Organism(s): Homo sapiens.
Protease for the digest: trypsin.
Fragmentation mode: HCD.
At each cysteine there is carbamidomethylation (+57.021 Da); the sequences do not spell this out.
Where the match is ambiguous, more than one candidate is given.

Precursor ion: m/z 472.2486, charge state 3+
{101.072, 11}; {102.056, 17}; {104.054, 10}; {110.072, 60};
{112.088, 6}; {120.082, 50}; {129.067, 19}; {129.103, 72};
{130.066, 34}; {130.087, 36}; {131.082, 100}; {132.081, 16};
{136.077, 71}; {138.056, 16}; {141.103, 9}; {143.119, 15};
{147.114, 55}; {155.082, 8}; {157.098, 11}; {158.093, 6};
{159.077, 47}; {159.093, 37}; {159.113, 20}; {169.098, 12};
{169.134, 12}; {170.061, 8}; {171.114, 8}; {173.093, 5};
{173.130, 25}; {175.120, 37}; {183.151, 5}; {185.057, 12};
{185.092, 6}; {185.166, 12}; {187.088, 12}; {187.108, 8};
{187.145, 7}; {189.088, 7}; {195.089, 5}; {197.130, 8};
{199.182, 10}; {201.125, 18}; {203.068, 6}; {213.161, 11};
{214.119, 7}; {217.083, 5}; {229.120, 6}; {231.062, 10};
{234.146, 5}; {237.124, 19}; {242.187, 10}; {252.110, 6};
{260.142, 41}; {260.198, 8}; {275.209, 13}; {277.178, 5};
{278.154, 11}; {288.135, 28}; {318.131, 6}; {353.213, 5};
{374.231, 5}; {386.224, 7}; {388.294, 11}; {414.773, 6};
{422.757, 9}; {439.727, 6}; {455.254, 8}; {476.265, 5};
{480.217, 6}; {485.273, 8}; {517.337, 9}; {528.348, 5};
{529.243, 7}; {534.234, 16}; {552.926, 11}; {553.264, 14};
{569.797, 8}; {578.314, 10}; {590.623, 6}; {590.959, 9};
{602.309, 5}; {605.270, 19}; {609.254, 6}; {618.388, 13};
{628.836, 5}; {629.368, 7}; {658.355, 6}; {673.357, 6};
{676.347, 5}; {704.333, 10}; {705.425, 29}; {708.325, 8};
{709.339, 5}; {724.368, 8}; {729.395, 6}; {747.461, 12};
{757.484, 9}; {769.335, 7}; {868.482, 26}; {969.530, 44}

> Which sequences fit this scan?
SATWTYSTELKK (0.99)

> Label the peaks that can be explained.
| m/z | ion |
|---|---|
| 102.056 | imm. E |
| 129.103 | y1-H2O |
| 130.087 | y1-NH3 |
| 131.082 | a2 |
| 136.077 | imm. Y |
| 147.114 | y1 |
| 159.077 | b2 |
| 159.093 | imm. W |
| 275.209 | y2 |
| 318.131 | internal STE |
| 353.213 | y6^2 |
| 388.294 | y3 |
| 476.265 | y8-H2O^2 |
| 485.273 | y8^2 |
| 517.337 | y4 |
| 529.243 | b5-H2O |
| 569.797 | y9-NH3^2 |
| 578.314 | y9^2 |
| 618.388 | y5 |
| 628.836 | y10^2 |
| 705.425 | y6 |
| 868.482 | y7 |
| 969.530 | y8 |

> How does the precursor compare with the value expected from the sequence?
Theoretical m/z = 472.2453, thus error = +7.0 ppm.

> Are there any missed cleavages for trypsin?
1 (after K11).